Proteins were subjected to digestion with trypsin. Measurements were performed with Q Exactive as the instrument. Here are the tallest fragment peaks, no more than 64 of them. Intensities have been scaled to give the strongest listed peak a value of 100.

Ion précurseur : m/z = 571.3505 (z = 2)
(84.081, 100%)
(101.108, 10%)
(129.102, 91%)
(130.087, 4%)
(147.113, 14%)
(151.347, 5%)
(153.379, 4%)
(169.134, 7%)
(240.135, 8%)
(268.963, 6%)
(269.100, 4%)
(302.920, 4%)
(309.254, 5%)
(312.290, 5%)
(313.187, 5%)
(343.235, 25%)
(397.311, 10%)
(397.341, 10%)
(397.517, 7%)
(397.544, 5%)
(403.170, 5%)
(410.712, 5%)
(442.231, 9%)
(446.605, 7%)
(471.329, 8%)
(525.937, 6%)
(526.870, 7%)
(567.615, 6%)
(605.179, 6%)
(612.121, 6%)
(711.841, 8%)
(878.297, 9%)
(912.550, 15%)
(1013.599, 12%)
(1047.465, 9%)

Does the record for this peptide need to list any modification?
Nope.

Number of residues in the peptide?
11 residues long.

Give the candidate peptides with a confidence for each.
KTAAVAEKPVK - 0.99

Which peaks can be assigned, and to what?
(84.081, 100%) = imm. K-NH3
(101.108, 10%) = a1
(129.102, 91%) = y1-H2O
(130.087, 4%) = y1-NH3
(147.113, 14%) = y1
(151.347, 5%) = n/a
(153.379, 4%) = n/a
(169.134, 7%) = n/a
(240.135, 8%) = n/a
(268.963, 6%) = n/a
(269.100, 4%) = n/a
(302.920, 4%) = n/a
(309.254, 5%) = n/a
(312.290, 5%) = n/a
(313.187, 5%) = n/a
(343.235, 25%) = y3
(397.311, 10%) = n/a
(397.341, 10%) = n/a
(397.517, 7%) = n/a
(397.544, 5%) = n/a
(403.170, 5%) = n/a
(410.712, 5%) = n/a
(442.231, 9%) = n/a
(446.605, 7%) = n/a
(471.329, 8%) = y4
(525.937, 6%) = n/a
(526.870, 7%) = n/a
(567.615, 6%) = n/a
(605.179, 6%) = n/a
(612.121, 6%) = n/a
(711.841, 8%) = n/a
(878.297, 9%) = n/a
(912.550, 15%) = y9
(1013.599, 12%) = y10
(1047.465, 9%) = n/a

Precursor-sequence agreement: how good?
Theoretical m/z 571.3506; mass error -0.2 ppm.

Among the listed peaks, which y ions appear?
y1, y3, y4, y9 and y10.